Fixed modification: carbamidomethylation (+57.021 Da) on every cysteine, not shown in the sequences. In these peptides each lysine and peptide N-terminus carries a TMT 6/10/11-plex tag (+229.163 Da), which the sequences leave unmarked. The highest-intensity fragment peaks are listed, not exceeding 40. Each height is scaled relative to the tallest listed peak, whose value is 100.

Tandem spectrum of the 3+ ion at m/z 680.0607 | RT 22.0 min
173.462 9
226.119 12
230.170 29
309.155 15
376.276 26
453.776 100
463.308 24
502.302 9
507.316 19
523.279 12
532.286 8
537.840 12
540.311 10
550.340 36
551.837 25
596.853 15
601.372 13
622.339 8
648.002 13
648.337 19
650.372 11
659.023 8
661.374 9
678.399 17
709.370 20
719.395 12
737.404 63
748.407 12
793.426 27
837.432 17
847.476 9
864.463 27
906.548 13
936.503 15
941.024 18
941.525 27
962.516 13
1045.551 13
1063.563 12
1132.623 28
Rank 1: KFGDPVVQSDMK, 99%
Modifications: only the fixed ones | Molecular formula: C83[13C]12H155N18[15N]3O25S | Precursor error: +3.2 ppm | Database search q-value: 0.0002 | From protein: Heat shock 70 kDa protein 1A (HSPA1A, P0DMV8) | Location: 77-88 | Protein's organism: Homo sapiens | Observed mass: 2037.160 Da
Fragment matches: 230.170 -> tag ion | 376.276 -> y1 | 453.776 -> b4^2 | 502.302 -> b5^2 | 507.316 -> y2 | 551.837 -> b6^2 | 601.372 -> b7^2 | 622.339 -> y3 | 709.370 -> y4 | 837.432 -> y5 | 906.548 -> b4 | 936.503 -> y6 | 1132.623 -> y8

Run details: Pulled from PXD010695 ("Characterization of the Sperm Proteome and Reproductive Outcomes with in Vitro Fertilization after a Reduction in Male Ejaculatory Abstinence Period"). The sample was obtained from Homo sapiens. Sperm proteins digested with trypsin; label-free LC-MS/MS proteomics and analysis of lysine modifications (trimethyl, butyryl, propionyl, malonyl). Experimental condition: material: sperm from semen; clinical group: normal. The peptides result from digestion with trypsin. These are HCD spectra acquired on Orbitrap Fusion.